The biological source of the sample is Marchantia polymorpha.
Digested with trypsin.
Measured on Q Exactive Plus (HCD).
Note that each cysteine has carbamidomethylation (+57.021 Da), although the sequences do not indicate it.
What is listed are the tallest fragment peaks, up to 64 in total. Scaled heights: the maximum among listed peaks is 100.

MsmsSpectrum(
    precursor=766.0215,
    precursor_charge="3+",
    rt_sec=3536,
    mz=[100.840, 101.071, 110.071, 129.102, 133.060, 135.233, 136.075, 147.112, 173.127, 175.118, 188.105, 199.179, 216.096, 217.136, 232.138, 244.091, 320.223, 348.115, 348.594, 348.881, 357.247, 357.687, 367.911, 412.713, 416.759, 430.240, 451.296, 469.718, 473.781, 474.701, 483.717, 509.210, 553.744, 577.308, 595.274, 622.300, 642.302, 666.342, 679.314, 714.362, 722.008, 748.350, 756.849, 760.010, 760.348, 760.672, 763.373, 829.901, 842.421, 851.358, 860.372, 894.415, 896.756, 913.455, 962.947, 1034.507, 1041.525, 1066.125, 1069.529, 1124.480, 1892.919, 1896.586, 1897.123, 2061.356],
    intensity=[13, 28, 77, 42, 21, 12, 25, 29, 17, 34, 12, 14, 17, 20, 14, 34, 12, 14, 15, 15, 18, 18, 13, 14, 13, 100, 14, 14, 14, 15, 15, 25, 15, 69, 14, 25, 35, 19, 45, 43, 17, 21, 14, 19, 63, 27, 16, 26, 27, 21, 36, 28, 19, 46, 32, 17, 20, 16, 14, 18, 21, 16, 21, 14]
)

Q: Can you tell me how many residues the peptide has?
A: Number of residues: 20.

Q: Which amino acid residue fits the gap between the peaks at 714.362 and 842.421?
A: Measured gap 128.059 versus residue mass 128.059: a match to glutamine (Q).

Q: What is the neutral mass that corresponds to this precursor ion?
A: The value is 2295.043 Da, the product of (m/z − 1.00728) and 3.

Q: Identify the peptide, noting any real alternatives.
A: DQQHENTLSAMQAQHFPTGR
Estimated confidence: 99%
Competing matches: -

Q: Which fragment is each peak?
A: 175.118 y1; 232.138 y2; 430.240 y4; 577.308 y5; 714.362 y6; 357.687 y6^2+; 842.421 y7; 913.455 y8; 1041.525 y9; 622.300 y11^2+; 829.901 y15^2+; 894.415 y16^2+; 962.947 y17^2+; 642.302 y17^3+; 244.091 b2; 509.210 b4; 483.717 b8^2+; 1124.480 b10; 860.372 b15^2+; 412.713 y7-H2O^2+; 474.701 b8-H2O^2+; 553.744 b10-H2O^2+; 851.358 b15-H2O^2+; 216.096 a2; 760.010 prec-H2O^3+; 760.348 prec-NH3^3+; 101.071 immonium Q; 110.071 immonium H